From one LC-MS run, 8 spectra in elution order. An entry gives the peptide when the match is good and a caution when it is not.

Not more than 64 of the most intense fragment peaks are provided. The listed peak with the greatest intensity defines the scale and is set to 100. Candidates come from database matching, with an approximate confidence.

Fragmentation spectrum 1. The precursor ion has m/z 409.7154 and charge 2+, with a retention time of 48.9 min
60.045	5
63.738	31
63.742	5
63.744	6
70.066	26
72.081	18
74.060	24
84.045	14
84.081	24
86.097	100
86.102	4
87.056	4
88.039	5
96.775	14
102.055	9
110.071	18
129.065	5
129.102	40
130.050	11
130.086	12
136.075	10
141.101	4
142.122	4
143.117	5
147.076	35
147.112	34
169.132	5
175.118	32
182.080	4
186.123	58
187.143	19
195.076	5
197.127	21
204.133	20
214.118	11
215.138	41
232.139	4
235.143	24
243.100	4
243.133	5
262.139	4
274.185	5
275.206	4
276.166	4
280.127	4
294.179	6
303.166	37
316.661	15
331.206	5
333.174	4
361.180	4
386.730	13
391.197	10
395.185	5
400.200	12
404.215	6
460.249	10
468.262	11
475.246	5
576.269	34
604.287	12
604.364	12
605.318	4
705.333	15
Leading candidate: LTEAAE[+57.0215]K
Confidence: moderate, 75%
Runners-up: something else - very weak, 25%
Observed mass: 817.416 Da
Labelled peaks:
60.045	5 (?)
63.738	31 (?)
63.742	5 (?)
63.744	6 (?)
70.066	26 (?)
72.081	18 (?)
74.060	24 (imm. T)
84.045	14 (imm. E-H2O)
84.081	24 (imm. K-NH3)
86.097	100 (imm. L/I)
86.102	4 (?)
87.056	4 (?)
88.039	5 (?)
96.775	14 (?)
102.055	9 (imm. E)
110.071	18 (?)
129.065	5 (?)
129.102	40 (y1-H2O)
130.050	11 (?)
130.086	12 (y1-NH3)
136.075	10 (?)
141.101	4 (?)
142.122	4 (?)
143.117	5 (?)
147.076	35 (?)
147.112	34 (y1)
169.132	5 (?)
175.118	32 (?)
182.080	4 (?)
186.123	58 (?)
187.143	19 (a2)
195.076	5 (?)
197.127	21 (b2-H2O)
204.133	20 (?)
214.118	11 (?)
215.138	41 (b2)
232.139	4 (?)
235.143	24 (?)
243.100	4 (?)
243.133	5 (?)
262.139	4 (?)
274.185	5 (?)
275.206	4 (?)
276.166	4 (?)
280.127	4 (?)
294.179	6 (?)
303.166	37 (?)
316.661	15 (?)
331.206	5 (?)
333.174	4 (y2)
361.180	4 (?)
386.730	13 (?)
391.197	10 (?)
395.185	5 (?)
400.200	12 (?)
404.215	6 (y3)
460.249	10 (?)
468.262	11 (?)
475.246	5 (y4)
576.269	34 (?)
604.287	12 (y5)
604.364	12 (?)
605.318	4 (?)
705.333	15 (y6)

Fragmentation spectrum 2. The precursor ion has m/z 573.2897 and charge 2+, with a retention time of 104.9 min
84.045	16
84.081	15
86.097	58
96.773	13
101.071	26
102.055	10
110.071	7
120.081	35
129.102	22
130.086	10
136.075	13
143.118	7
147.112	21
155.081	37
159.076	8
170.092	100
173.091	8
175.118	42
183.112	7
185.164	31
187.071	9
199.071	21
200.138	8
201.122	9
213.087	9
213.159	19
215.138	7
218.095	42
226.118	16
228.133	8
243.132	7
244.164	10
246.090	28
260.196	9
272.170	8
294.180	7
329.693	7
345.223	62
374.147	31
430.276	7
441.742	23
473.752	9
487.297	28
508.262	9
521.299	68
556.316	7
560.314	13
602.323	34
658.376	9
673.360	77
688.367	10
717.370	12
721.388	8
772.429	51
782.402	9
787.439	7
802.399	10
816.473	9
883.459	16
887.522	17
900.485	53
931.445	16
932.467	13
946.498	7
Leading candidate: [+57.0215]-GMQVADAQLR
Confidence: weak, 60%
Runners-up: GM[+57.0215]QVADAQLR - very weak, 10%; something else - very weak, 30%
The site of the modification is ambiguous.
Observed mass: 1144.565 Da
Labelled peaks, assuming the first:
84.045	16 (imm. Q-NH3)
84.081	15 (?)
86.097	58 (imm. L/I)
96.773	13 (?)
101.071	26 (imm. Q)
102.055	10 (?)
110.071	7 (?)
120.081	35 (?)
129.102	22 (?)
130.086	10 (?)
136.075	13 (?)
143.118	7 (?)
147.112	21 (?)
155.081	37 (?)
159.076	8 (?)
170.092	100 (?)
173.091	8 (?)
175.118	42 (y1)
183.112	7 (?)
185.164	31 (?)
187.071	9 (?)
199.071	21 (?)
200.138	8 (?)
201.122	9 (?)
213.087	9 (?)
213.159	19 (?)
215.138	7 (?)
218.095	42 (a2)
226.118	16 (?)
228.133	8 (?)
243.132	7 (?)
244.164	10 (?)
246.090	28 (b2)
260.196	9 (?)
272.170	8 (?)
294.180	7 (?)
329.693	7 (?)
345.223	62 (?)
374.147	31 (b3)
430.276	7 (?)
441.742	23 (y8-H2O²⁺)
473.752	9 (?)
487.297	28 (y4)
508.262	9 (?)
521.299	68 (?)
556.316	7 (?)
560.314	13 (?)
602.323	34 (y5)
658.376	9 (?)
673.360	77 (y6)
688.367	10 (?)
717.370	12 (?)
721.388	8 (?)
772.429	51 (y7)
782.402	9 (?)
787.439	7 (?)
802.399	10 (?)
816.473	9 (?)
883.459	16 (y8-NH3)
887.522	17 (?)
900.485	53 (y8)
931.445	16 (?)
932.467	13 (?)
946.498	7 (?)

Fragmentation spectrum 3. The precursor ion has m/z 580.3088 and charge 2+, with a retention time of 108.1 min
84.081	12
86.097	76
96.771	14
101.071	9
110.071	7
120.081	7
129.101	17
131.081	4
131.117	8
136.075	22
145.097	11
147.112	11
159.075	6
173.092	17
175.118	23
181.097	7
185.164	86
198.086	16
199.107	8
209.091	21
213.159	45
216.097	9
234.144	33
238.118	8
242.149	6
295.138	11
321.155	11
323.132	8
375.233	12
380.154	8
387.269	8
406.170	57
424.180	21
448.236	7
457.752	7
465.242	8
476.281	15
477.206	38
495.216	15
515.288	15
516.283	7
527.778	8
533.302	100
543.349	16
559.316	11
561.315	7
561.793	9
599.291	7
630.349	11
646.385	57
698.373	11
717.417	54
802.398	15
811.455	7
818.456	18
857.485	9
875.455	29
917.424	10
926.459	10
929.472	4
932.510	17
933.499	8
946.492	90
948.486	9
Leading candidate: EPGGTALGTSLR picked at isotope +1
Confidence: very strong, 99%
Runners-up: none found
Chemical formula: C48H83N15O18
Backbone bonds with an ion: 8 of 11
Observed mass: 1158.603 Da (M+1 peak)
Stretches of unproven order: G3-T5, S10-L11
Labelled peaks:
84.081	12 (?)
86.097	76 (imm. L/I)
96.771	14 (?)
101.071	9 (?)
110.071	7 (?)
120.081	7 (?)
129.101	17 (?)
131.081	4 (?)
131.117	8 (?)
136.075	22 (?)
145.097	11 (?)
147.112	11 (?)
159.075	6 (?)
173.092	17 (?)
175.118	23 (y1)
181.097	7 (?)
185.164	86 (?)
198.086	16 (internal GGT-H2O)
199.107	8 (a2)
209.091	21 (b2-H2O)
213.159	45 (?)
216.097	9 (internal GGT)
234.144	33 (?)
238.118	8 (?)
242.149	6 (internal ALG)
295.138	11 (?)
321.155	11 (?)
323.132	8 (b4-H2O)
375.233	12 (y3)
380.154	8 (?)
387.269	8 (?)
406.170	57 (?)
424.180	21 (b5-H2O)
448.236	7 (?)
457.752	7 (y10-H2O²⁺)
465.242	8 (?)
476.281	15 (y4)
477.206	38 (?)
495.216	15 (b6-H2O)
515.288	15 (y11²⁺)
516.283	7 (?)
527.778	8 (?)
533.302	100 (y5)
543.349	16 (?)
559.316	11 (?)
561.315	7 (?)
561.793	9 (?)
599.291	7 (?)
630.349	11 (?)
646.385	57 (y6)
698.373	11 (?)
717.417	54 (y7)
802.398	15 (?)
811.455	7 (?)
818.456	18 (?)
857.485	9 (y9-H2O)
875.455	29 (?)
917.424	10 (?)
926.459	10 (?)
929.472	4 (?)
932.510	17 (y10)
933.499	8 (?)
946.492	90 (?)
948.486	9 (?)

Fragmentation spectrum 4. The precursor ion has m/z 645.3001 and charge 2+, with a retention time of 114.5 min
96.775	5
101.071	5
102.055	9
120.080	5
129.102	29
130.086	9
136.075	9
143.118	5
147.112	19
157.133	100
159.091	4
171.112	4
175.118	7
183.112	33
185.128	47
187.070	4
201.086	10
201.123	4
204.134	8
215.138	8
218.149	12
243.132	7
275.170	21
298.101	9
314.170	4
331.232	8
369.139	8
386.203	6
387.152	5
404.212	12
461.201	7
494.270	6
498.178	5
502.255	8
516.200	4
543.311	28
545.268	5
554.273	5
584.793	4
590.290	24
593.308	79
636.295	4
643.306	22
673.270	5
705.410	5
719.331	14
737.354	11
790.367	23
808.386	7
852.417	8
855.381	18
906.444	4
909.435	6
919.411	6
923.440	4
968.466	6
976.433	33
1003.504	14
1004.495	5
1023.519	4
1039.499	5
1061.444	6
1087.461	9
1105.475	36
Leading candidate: AIEGEAEWE[+57.0215]AK
Confidence: very weak, 35%
Runners-up: ALEGEAEWE[+57.0215]AK - very weak, 35%; something else - very weak, 30%
I/L variants: identical fragment masses.
Observed mass: 1288.586 Da
Labelled peaks, assuming the first:
96.775	5 (?)
101.071	5 (?)
102.055	9 (imm. E)
120.080	5 (?)
129.102	29 (y1-H2O)
130.086	9 (y1-NH3)
136.075	9 (?)
143.118	5 (?)
147.112	19 (y1)
157.133	100 (a2)
159.091	4 (imm. W)
171.112	4 (?)
175.118	7 (?)
183.112	33 (?)
185.128	47 (b2)
187.070	4 (internal EG)
201.086	10 (internal EA)
201.123	4 (y2-NH3)
204.134	8 (?)
215.138	8 (internal IE-CO)
218.149	12 (y2)
243.132	7 (internal IE)
275.170	21 (?)
298.101	9 (?)
314.170	4 (b3)
331.232	8 (?)
369.139	8 (?)
386.203	6 (y3-H2O)
387.152	5 (internal EGEA)
404.212	12 (y3)
461.201	7 (?)
494.270	6 (?)
498.178	5 (?)
502.255	8 (?)
516.200	4 (?)
543.311	28 (?)
545.268	5 (?)
554.273	5 (?)
584.793	4 (?)
590.290	24 (y4)
593.308	79 (?)
636.295	4 (prec-H2O²⁺)
643.306	22 (?)
673.270	5 (?)
705.410	5 (?)
719.331	14 (y5)
737.354	11 (?)
790.367	23 (y6)
808.386	7 (?)
852.417	8 (?)
855.381	18 (?)
906.444	4 (?)
909.435	6 (?)
919.411	6 (y7)
923.440	4 (?)
968.466	6 (?)
976.433	33 (y8)
1003.504	14 (?)
1004.495	5 (?)
1023.519	4 (?)
1039.499	5 (?)
1061.444	6 (?)
1087.461	9 (y9-H2O)
1105.475	36 (y9)

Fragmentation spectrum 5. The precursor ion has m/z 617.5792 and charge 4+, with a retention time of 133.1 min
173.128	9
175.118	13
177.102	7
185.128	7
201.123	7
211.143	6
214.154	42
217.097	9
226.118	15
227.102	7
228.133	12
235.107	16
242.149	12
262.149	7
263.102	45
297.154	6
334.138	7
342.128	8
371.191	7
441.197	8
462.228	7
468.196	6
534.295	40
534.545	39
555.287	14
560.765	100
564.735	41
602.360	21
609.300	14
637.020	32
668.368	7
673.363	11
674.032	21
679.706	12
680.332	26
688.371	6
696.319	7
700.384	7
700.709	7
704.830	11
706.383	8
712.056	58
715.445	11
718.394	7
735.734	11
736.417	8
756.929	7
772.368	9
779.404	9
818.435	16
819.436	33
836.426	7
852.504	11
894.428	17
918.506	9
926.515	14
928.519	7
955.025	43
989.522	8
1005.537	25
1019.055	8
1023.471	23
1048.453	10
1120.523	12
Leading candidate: FDAPQGPIEVRPNH[+57.0215]HISQIVR
Confidence: weak, 60%
Runners-up: something else - weak, 40%
Observed mass: 2466.288 Da
Labelled peaks:
173.128	9 (?)
175.118	13 (y1)
177.102	7 (?)
185.128	7 (?)
201.123	7 (?)
211.143	6 (?)
214.154	42 (?)
217.097	9 (?)
226.118	15 (?)
227.102	7 (?)
228.133	12 (?)
235.107	16 (a2)
242.149	12 (?)
262.149	7 (?)
263.102	45 (b2)
297.154	6 (internal APQ)
334.138	7 (b3)
342.128	8 (?)
371.191	7 (?)
441.197	8 (?)
462.228	7 (?)
468.196	6 (?)
534.295	40 (y18⁴⁺)
534.545	39 (y18⁴⁺ M+1)
555.287	14 (?)
560.765	100 (?)
564.735	41 (?)
602.360	21 (y5)
609.300	14 (?)
637.020	32 (y16³⁺)
668.368	7 (?)
673.363	11 (?)
674.032	21 (?)
679.706	12 (y17³⁺)
680.332	26 (?)
688.371	6 (?)
696.319	7 (?)
700.384	7 (?)
700.709	7 (?)
704.830	11 (?)
706.383	8 (?)
712.056	58 (y18³⁺)
715.445	11 (y6)
718.394	7 (?)
735.734	11 (y19³⁺)
736.417	8 (?)
756.929	7 (y12²⁺)
772.368	9 (?)
779.404	9 (?)
818.435	16 (?)
819.436	33 (?)
836.426	7 (?)
852.504	11 (y7)
894.428	17 (?)
918.506	9 (?)
926.515	14 (y15²⁺)
928.519	7 (?)
955.025	43 (y16²⁺)
989.522	8 (?)
1005.537	25 (?)
1019.055	8 (y17²⁺)
1023.471	23 (?)
1048.453	10 (?)
1120.523	12 (?)

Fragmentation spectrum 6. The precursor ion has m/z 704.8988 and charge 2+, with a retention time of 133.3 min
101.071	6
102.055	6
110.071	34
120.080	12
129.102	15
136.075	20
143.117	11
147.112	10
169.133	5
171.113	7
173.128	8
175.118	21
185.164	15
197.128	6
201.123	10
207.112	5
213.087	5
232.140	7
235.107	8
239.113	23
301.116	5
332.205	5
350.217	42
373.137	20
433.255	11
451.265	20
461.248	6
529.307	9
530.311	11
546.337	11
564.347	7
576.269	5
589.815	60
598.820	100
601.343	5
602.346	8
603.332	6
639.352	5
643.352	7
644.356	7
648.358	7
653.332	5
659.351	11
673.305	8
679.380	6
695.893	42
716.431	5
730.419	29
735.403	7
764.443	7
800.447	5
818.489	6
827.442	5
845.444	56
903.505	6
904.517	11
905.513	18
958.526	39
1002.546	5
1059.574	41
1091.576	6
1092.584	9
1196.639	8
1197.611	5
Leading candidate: LVHTLN[+0.9840]GSGLAIGR
Confidence: very strong, 99%
Runners-up: none found
Chemical formula: C61H105N19O19
Precursor error: -0.3 ppm
Backbone bonds with an ion: 8 of 13
Observed mass: 1407.783 Da
Stretches of unproven order: G7-I12
Labelled peaks:
101.071	6 (?)
102.055	6 (?)
110.071	34 (imm. H)
120.080	12 (?)
129.102	15 (?)
136.075	20 (?)
143.117	11 (internal GL-CO)
147.112	10 (?)
169.133	5 (?)
171.113	7 (internal GL)
173.128	8 (?)
175.118	21 (y1)
185.164	15 (a2)
197.128	6 (?)
201.123	10 (?)
207.112	5 (?)
213.087	5 (?)
232.140	7 (y2)
235.107	8 (?)
239.113	23 (internal HT)
301.116	5 (?)
332.205	5 (b3-H2O)
350.217	42 (b3)
373.137	20 (?)
433.255	11 (b4-H2O)
451.265	20 (b4)
461.248	6 (?)
529.307	9 (?)
530.311	11 (?)
546.337	11 (b5-H2O)
564.347	7 (b5)
576.269	5 (?)
589.815	60 (y12-H2O²⁺)
598.820	100 (y12²⁺)
601.343	5 (?)
602.346	8 (?)
603.332	6 (?)
639.352	5 (y13-H2O²⁺)
643.352	7 (?)
644.356	7 (?)
648.358	7 (y13²⁺)
653.332	5 (?)
659.351	11 (?)
673.305	8 (?)
679.380	6 (b6)
695.893	42 (prec-H2O²⁺)
716.431	5 (?)
730.419	29 (y8)
735.403	7 (?)
764.443	7 (?)
800.447	5 (?)
818.489	6 (?)
827.442	5 (y9-H2O)
845.444	56 (y9)
903.505	6 (?)
904.517	11 (?)
905.513	18 (?)
958.526	39 (y10)
1002.546	5 (?)
1059.574	41 (y11)
1091.576	6 (?)
1092.584	9 (?)
1196.639	8 (y12)
1197.611	5 (?)

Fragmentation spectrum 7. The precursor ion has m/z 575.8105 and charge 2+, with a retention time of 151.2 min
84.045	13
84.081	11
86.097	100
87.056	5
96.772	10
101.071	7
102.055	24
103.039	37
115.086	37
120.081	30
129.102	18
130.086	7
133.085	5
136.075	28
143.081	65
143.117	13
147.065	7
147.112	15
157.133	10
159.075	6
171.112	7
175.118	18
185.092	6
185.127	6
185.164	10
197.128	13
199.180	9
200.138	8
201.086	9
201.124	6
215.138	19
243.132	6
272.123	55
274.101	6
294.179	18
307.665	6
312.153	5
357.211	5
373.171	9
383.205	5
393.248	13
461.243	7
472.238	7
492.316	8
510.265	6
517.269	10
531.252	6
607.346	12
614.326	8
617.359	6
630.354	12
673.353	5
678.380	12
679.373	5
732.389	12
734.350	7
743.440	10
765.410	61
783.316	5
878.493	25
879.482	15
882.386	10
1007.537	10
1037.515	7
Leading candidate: AAEISADVVFK picked at isotope +1
Confidence: very strong, 99%
Runners-up: none found
Chemical formula: C52H84N12O17
Backbone bonds with an ion: 9 of 10
Observed mass: 1149.606 Da (M+1 peak)
Stretches of unproven order: none
Labelled peaks:
84.045	13 (imm. E-H2O)
84.081	11 (imm. K-NH3)
86.097	100 (imm. L/I)
87.056	5 (?)
96.772	10 (?)
101.071	7 (?)
102.055	24 (imm. E)
103.039	37 (?)
115.086	37 (a2)
120.081	30 (imm. F)
129.102	18 (y1-H2O)
130.086	7 (y1-NH3)
133.085	5 (?)
136.075	28 (?)
143.081	65 (b2)
143.117	13 (?)
147.065	7 (?)
147.112	15 (y1)
157.133	10 (?)
159.075	6 (internal SA)
171.112	7 (?)
175.118	18 (?)
185.092	6 (?)
185.127	6 (?)
185.164	10 (?)
197.128	13 (?)
199.180	9 (?)
200.138	8 (?)
201.086	9 (internal AE)
201.124	6 (internal IS)
215.138	19 (internal EI-CO)
243.132	6 (internal EI)
272.123	55 (b3)
274.101	6 (internal SAD)
294.179	18 (y2)
307.665	6 (?)
312.153	5 (?)
357.211	5 (?)
373.171	9 (internal SADV)
383.205	5 (y7²⁺)
393.248	13 (y3)
461.243	7 (?)
472.238	7 (b5)
492.316	8 (y4)
510.265	6 (?)
517.269	10 (?)
531.252	6 (?)
607.346	12 (y5)
614.326	8 (?)
617.359	6 (?)
630.354	12 (?)
673.353	5 (?)
678.380	12 (y6)
679.373	5 (?)
732.389	12 (?)
734.350	7 (?)
743.440	10 (?)
765.410	61 (y7)
783.316	5 (?)
878.493	25 (y8)
879.482	15 (?)
882.386	10 (?)
1007.537	10 (y9)
1037.515	7 (?)

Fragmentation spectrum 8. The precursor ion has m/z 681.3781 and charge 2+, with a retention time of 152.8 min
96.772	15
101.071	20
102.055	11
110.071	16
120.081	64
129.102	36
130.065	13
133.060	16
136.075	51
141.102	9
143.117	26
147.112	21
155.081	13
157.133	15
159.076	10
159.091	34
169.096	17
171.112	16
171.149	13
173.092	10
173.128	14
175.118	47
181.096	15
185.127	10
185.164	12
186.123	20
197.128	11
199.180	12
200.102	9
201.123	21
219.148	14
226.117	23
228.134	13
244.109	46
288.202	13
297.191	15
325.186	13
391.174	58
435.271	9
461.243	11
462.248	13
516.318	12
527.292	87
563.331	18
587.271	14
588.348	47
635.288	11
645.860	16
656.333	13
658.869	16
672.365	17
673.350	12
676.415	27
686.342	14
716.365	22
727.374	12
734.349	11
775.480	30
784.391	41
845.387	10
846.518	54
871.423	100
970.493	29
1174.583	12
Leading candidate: ADGSK[+57.0215]AVIQFLR
Confidence: moderate, 75%
Runners-up: something else - very weak, 25%
Observed mass: 1360.742 Da
Labelled peaks:
96.772	15 (?)
101.071	20 (imm. Q)
102.055	11 (?)
110.071	16 (?)
120.081	64 (imm. F)
129.102	36 (?)
130.065	13 (?)
133.060	16 (?)
136.075	51 (?)
141.102	9 (?)
143.117	26 (?)
147.112	21 (?)
155.081	13 (?)
157.133	15 (?)
159.076	10 (a2)
159.091	34 (?)
169.096	17 (?)
171.112	16 (?)
171.149	13 (?)
173.092	10 (?)
173.128	14 (?)
175.118	47 (y1)
181.096	15 (?)
185.127	10 (?)
185.164	12 (?)
186.123	20 (?)
197.128	11 (?)
199.180	12 (?)
200.102	9 (?)
201.123	21 (?)
219.148	14 (?)
226.117	23 (?)
228.134	13 (?)
244.109	46 (?)
288.202	13 (y2)
297.191	15 (?)
325.186	13 (?)
391.174	58 (?)
435.271	9 (y3)
461.243	11 (?)
462.248	13 (?)
516.318	12 (y8²⁺)
527.292	87 (?)
563.331	18 (y4)
587.271	14 (b6)
588.348	47 (y10²⁺)
635.288	11 (?)
645.860	16 (y11²⁺)
656.333	13 (?)
658.869	16 (?)
672.365	17 (prec-H2O²⁺)
673.350	12 (?)
676.415	27 (y5)
686.342	14 (b7)
716.365	22 (?)
727.374	12 (?)
734.349	11 (?)
775.480	30 (y6)
784.391	41 (?)
845.387	10 (?)
846.518	54 (y7)
871.423	100 (?)
970.493	29 (?)
1174.583	12 (?)

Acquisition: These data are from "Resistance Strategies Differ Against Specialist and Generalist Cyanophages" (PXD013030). Sample details: organism: Synechococcus; treatment: cyanophage infection. The digestion used trypsin. MS instrument: Q Exactive | fragmentation: HCD.